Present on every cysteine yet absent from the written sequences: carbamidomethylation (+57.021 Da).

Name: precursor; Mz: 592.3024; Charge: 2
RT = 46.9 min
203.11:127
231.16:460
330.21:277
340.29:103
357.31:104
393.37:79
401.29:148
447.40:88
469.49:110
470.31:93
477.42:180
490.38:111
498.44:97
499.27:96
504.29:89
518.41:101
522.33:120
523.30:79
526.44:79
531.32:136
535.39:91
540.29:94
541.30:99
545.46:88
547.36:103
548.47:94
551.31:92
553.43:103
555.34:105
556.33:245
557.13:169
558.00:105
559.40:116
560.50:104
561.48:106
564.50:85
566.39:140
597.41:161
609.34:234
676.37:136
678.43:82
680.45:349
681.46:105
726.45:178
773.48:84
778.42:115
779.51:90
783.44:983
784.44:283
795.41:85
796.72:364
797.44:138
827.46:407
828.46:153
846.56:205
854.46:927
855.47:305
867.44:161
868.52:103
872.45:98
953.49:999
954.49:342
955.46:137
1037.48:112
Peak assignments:
y(3) +FVK: 393.37
y(4) +F: 540.29
y(5) +G: 597.41
y(6) +E: 726.45
y(7) +G: 783.44
y(8) +A: 854.46
y(9) +V: 953.49
y(9)^2+: 477.42
b(2) +TE: 231.16
b(3) +V: 330.21
b(4) +A: 401.29
b(10): 1037.48
y(4)-H2O: 522.33
b(8)-H2O: 773.48
a(2): 203.11
y(7) isotope: 784.44
y(8) isotope: 855.47
y(9) isotope: 954.49
Call: TEVAGEGFFVK
Confidence in the match: 0.99
Other candidates: none
Modifications: none
Molecular formula: C55H82N12O17
Mass error: -1.6 ppm
Explained intensity: 49%
From protein: Lipopolysaccharide core heptose(I) kinase (waaP, Q88QZ0)
Precursor neutral mass: 1182.590 Da

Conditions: Sample origin: Pseudomonas putida KT2440. Sample conditions: strain: KT2440; material: PHA granules; medium: M63 nitrogen-limited minimal medium with 15 mM sodium octanoate; time: 24 hours; extract: sucrose gradient granule isolation. The protease used was trypsin. The instrument in this experiment was LTQ Orbitrap Velos; ions were fragmented by CID. Expect fragment mass errors of up to 0.5 m/z.